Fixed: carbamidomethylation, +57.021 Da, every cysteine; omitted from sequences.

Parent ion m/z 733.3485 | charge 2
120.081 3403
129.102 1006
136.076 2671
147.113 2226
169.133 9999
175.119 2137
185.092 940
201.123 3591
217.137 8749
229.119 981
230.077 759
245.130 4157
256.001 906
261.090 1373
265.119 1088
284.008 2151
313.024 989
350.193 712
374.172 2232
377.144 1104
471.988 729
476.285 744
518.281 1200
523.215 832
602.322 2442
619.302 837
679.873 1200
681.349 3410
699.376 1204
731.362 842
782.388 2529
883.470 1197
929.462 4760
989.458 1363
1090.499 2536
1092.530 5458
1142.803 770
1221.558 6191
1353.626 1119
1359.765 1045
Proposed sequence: LMEYFTYEELK
Conf.: 0.99
Modifications: none
Elemental formula: C69H100N12O21S
Calculated monoisotopic mass: 1464.6847 Da
Precursor error: -1.5 ppm
Matched intensity: 55%
Bonds covered: 7 of 10
From protein: F-box/LRR-repeat protein 5 (FBXL5, Q9UKA1)
Position in protein: 138-148
Organism: Homo sapiens
Precursor neutral mass: 1464.682 Da
Ions assigned:
a2+: 217.137
y9+: 1221.558
y8+: 1092.530
y7+: 929.462
b2+: 245.130
y5+: 681.349
imm F: 120.081
imm Y: 136.076
y6+: 782.388
b3+: 374.172
y1+: 147.113
internal ME: 261.090
y4+: 518.281
internal TY: 265.119
y1-H2O+: 129.102

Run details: The sample material stems from Homo sapiens. Fragment ions were generated by HCD.